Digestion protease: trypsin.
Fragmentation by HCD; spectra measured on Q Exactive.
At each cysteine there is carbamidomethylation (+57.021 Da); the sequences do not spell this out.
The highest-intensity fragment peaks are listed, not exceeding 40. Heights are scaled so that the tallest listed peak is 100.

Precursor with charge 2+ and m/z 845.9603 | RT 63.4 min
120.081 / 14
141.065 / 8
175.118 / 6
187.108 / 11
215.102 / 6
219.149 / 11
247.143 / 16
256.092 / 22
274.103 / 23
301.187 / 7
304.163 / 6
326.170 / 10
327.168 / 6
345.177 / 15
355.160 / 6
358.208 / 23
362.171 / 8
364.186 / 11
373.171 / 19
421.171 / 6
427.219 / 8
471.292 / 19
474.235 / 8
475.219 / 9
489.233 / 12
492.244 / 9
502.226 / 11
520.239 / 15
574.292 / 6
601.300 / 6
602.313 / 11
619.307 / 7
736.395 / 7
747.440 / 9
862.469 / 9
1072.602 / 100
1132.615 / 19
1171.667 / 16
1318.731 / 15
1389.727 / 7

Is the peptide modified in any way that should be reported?
No.

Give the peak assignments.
{"301.187": "y3", "358.208": "y4", "471.292": "y5", "747.440": "y7", "862.469": "y8", "1072.602": "y10", "1171.667": "y11", "1318.731": "y12", "274.103": "b3", "373.171": "b4", "520.239": "b5", "619.307": "b6", "141.065": "b2-18", "256.092": "b3-18", "355.160": "b4-18", "502.226": "b5-18", "601.300": "b6-18", "345.177": "a4", "492.244": "a5", "187.108": "internal DV-28", "215.102": "internal DV", "219.149": "internal VF-28", "247.143": "internal VF", "326.170": "internal PID", "362.171": "internal DVF", "489.233": "internal PIDY", "120.081": "immonium F"}

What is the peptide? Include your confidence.
GTDVFVPIDYIIGGPK [very strong]

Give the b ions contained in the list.
b3, b4, b5 and b6.

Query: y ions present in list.
y3, y4, y5, y7, y8, y10, y11 and y12.

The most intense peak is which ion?
m/z 1072.602 is assigned as y10, that is, the last 10 residues (PIDYIIGGPK), charge 1+.